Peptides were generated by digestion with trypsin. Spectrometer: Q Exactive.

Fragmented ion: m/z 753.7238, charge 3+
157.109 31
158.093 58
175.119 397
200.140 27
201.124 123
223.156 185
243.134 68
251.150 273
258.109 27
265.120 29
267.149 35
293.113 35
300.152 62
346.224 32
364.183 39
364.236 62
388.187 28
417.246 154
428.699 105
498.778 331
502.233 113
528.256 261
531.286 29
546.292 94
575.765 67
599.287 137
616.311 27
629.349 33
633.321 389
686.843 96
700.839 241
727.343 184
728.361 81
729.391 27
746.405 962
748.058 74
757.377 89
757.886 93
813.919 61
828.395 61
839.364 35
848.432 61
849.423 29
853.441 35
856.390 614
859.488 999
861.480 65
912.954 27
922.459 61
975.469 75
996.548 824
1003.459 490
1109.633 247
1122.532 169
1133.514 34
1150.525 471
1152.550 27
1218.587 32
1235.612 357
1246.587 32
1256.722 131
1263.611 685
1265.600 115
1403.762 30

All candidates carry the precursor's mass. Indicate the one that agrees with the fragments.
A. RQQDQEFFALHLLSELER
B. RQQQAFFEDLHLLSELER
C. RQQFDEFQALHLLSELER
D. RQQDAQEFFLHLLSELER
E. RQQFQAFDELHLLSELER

Option D, RQQDAQEFFLHLLSELER.

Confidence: 99%
Marked peaks: y1-H2O 157.109 | y1-NH3 158.093 | y1 175.119 | int. LS 201.124 | int. LH-CO 223.156 | int. EL 243.134 | int. LH 251.150 | int. QE 258.109 | b5++ 300.152 | int. LHL 364.236 | y3 417.246 | b7++ 428.699 | y8++ 498.778 | b8++ 502.233 | b4 528.256 | y4 546.292 | b9++ 575.765 | b5 599.287 | y5 633.321 | b11++ 700.839 | b6 727.343 | y6 746.405 | b12++ 757.377 | b13++ 813.919 | a7 828.395 | b7-NH3 839.364 | b14-H2O++ 848.432 | b7 856.390 | y7 859.488 | b15-H2O++ 912.954 | a8 975.469 | y8 996.548 | b8 1003.459 | y9 1109.633 | a9 1122.532 | b9 1150.525 | a10 1235.612 | b10-NH3 1246.587 | b10 1263.611 | y11 1403.762